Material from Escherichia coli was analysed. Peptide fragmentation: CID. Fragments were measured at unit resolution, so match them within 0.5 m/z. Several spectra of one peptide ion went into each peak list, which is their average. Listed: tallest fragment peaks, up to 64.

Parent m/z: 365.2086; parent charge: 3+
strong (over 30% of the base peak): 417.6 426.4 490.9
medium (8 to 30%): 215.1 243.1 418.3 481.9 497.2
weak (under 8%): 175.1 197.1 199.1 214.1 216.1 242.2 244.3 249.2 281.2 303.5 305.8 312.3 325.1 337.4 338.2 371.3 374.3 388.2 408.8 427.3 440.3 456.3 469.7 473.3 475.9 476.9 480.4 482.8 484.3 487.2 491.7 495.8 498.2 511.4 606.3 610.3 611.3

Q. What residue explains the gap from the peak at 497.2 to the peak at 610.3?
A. The gap comes to 113.1. The residue that fits is leucine or isoleucine (L/I), residue mass 113.1.

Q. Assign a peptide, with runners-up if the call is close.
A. LEQILGQHR - 0.99

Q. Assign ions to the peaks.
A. a2 = 215.1 | b2 = 243.1 | y4(2+) = 249.2 | y5(2+) = 305.8 | y2 = 312.3 | y7(2+) = 426.4 | y8-H2O(2+) = 481.9 | b4 = 484.3 | y8(2+) = 490.9 | y4 = 497.2 | y4 M+1 = 498.2 | y5 = 610.3 | y5 M+1 = 611.3

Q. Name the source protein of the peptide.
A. Glutathionyl-hydroquinone reductase YqjG (yqjG, P42620), residues 220 to 228.

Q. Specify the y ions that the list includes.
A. y2, y4, y5, y7 and y8.